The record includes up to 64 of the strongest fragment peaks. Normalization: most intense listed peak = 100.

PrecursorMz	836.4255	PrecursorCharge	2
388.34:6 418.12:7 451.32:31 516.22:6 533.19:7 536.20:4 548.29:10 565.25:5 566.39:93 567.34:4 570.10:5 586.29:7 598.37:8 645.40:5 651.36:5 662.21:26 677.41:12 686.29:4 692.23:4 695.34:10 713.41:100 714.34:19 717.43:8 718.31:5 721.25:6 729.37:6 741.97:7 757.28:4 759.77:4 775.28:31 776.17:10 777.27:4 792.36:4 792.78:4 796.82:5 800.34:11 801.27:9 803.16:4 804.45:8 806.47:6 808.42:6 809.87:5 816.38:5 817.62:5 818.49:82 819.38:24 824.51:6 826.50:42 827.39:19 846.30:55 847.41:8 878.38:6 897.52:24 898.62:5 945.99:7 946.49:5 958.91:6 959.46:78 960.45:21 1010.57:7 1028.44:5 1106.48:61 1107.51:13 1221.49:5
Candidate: [Acetyl]-M[Oxidation]VEDELALFDK[TMTpro] (prob. 99%)
PTMs: acetylation on the N-terminus, oxidation on M1 and a TMTpro tag on K11 | Elemental formula: C68[13C]7H119N13[15N]2O25S | Calculated mass: 1670.8398 Da | Error: -2.0 ppm | Intensity explained: 68% | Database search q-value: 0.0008 | From protein: Kinetochore protein Spc25 (SPC25, Q9HBM1) | Position in protein: 1-11 | Protein's organism: Homo sapiens | Observed mass: 1670.836 Da | Order not fixed by the main ion series: V2-E3
Fragment matches:
451.32 → y(1)
566.39 → y(2)
713.41 → y(3)
826.50 → y(4)
897.52 → y(5)
1010.57 → y(6)
741.97 → y(10)++
418.12 → b(3)
533.19 → b(4)
662.21 → b(5)
775.28 → b(6)
846.30 → b(7)
959.46 → b(8)
1106.48 → b(9)
1221.49 → b(10)
548.29 → y(2)-H2O
695.34 → y(3)-H2O
808.42 → y(4)-H2O
757.28 → b(6)-H2O
567.34 → y(2) isotope
714.34 → y(3) isotope
776.17 → b(6) isotope
847.41 → b(7) isotope
898.62 → y(5) isotope
960.45 → b(8) isotope
1107.51 → b(9) isotope

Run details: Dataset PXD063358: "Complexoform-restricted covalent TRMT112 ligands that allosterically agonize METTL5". Sample: Homo sapiens. Ramos cells treated with competitors (50 µM, 3 h) then alkyne probes (10 µM, 1 h); lysate click-conjugated to biotin-azide, streptavidin-enriched, on-bead trypsin digest, TMT labelled, fractionated; C18 nanoLC, Orbitrap MS3-based TMT quantification. Experimental condition: strain: Ramos; material: cells; extract: streptavidin enrichment of probe-labelled proteins (protein-directed ABPP); method: TMT multiplex, MS3, Orbitrap; multiplexed conditions: DMSO or competitors FWG-1A, FWG-1B, FWG-2A, FWG-2B (50 µM, 3 h) followed by alkyne probes FWG-3A, FWG-3B, FWG-4A, FWG-4B (10 µM, 1 h); fraction: 04. The proteins were cleaved with trypsin. Precursor fragmentation: CID. Fragments were measured at unit resolution, so match them within 0.5 m/z.